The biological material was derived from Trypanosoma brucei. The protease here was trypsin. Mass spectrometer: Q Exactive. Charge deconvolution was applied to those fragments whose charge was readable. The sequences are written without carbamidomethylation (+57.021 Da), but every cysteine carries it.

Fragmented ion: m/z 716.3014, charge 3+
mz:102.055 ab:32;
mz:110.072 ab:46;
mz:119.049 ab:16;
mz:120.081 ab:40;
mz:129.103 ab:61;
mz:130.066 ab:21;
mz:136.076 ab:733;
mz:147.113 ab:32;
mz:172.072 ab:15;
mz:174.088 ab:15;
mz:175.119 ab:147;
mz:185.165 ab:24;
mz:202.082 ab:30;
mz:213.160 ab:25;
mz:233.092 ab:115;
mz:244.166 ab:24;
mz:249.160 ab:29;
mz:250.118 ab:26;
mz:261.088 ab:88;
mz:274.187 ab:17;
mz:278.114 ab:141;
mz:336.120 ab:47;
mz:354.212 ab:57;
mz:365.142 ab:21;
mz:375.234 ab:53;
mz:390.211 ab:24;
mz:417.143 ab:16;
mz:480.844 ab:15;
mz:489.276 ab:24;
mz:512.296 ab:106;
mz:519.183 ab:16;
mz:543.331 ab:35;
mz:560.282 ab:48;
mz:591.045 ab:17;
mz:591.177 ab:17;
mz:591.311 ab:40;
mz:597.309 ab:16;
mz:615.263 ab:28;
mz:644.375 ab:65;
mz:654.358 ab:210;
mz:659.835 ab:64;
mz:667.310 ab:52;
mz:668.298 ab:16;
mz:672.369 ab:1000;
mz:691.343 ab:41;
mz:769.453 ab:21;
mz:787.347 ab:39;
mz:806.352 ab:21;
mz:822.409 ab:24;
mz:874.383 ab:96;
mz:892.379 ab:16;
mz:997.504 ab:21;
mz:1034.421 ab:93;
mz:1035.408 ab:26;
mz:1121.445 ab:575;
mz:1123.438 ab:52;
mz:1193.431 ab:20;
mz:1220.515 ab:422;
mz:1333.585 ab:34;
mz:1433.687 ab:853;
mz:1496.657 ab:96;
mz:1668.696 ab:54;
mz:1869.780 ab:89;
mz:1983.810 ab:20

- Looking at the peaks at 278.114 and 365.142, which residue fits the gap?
  Measured gap 87.028 versus residue mass 87.032: a match to serine (S).

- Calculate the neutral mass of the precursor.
  In daltons, 2145.882, from (m/z − 1.00728) × 3.

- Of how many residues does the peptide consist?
  Residue count: 18.

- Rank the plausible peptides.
  YNSNGDYIVSCSCDHTVR, probability 99%

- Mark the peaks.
  136.076 immonium Y, 1121.445 y9, 1220.515 y10, 175.119 y1, 278.114 b2, 512.296 y4, 874.383 y7, 1496.657 y12, 1034.421 y8, 1869.780 y16, 261.088 b2-NH3, 1668.696 y14, 375.234 y3, 667.310 y11(2+), 336.120 GDY internal, 110.072 immonium H, 787.347 y6, 1333.585 y11, 202.082 NS internal, 250.118 a2, 213.160 IV internal, 185.165 IV-CO internal, 365.142 b3, 806.352 y13(2+), 1983.810 y17, 274.187 y2, 519.183 b5-NH3, 172.072 NG internal, 174.088 NS-CO internal

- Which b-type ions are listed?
  b2 and b3.

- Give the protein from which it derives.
  Uncharacterized protein (Tb07.26A24.470, Q57X86), residues 506 to 523.

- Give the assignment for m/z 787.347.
  The ion observed at m/z 787.347 is y6. It represents the last 6 residues (CDHTVR), charge 1+.